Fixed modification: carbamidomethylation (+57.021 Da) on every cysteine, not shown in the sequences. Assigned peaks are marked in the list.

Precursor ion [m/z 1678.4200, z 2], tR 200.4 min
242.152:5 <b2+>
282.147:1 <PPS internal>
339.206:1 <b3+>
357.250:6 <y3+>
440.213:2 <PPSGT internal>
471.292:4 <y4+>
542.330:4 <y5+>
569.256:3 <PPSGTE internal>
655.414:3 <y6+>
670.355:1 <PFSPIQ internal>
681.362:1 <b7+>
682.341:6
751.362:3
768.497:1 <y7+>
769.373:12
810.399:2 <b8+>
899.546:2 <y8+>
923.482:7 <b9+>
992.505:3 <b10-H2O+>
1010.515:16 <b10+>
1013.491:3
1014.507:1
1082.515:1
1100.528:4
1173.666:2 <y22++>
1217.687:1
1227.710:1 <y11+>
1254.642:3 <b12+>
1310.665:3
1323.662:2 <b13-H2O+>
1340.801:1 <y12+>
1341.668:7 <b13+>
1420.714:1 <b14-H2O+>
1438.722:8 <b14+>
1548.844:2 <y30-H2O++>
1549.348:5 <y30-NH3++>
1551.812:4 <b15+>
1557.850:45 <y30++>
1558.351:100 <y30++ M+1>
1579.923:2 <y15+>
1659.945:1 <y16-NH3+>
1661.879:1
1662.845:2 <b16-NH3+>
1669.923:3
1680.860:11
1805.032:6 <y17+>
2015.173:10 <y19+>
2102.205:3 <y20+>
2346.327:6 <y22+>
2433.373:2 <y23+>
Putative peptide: LQPPSGTELSPFSPIQPPAAITQVMLLANPLK
Certainty: 99%
Other possibilities: none found
Elemental formula: C154H251N37O44S; Theoretical neutral mass: 3354.8261 Da; Intensity explained: 85%; Backbone bonds with an ion: 19 of 31; Taxon: Homo sapiens; Order not shown by the fragments: L1-Q2, P4-T7, P11-F12, Q16-P17, P18-A20, T22-V24, P30-K32

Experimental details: The sample was prepared from Homo sapiens. Recorded for this sample: material: cells; strain: 143B.TK- and its rho0 derivative (mixed); method: SILAC labelling, Q Exactive; silac mix: rho0 cells versus parental 143B.TK- cells. The proteins were cleaved with trypsin. Fragmentation was carried out by HCD.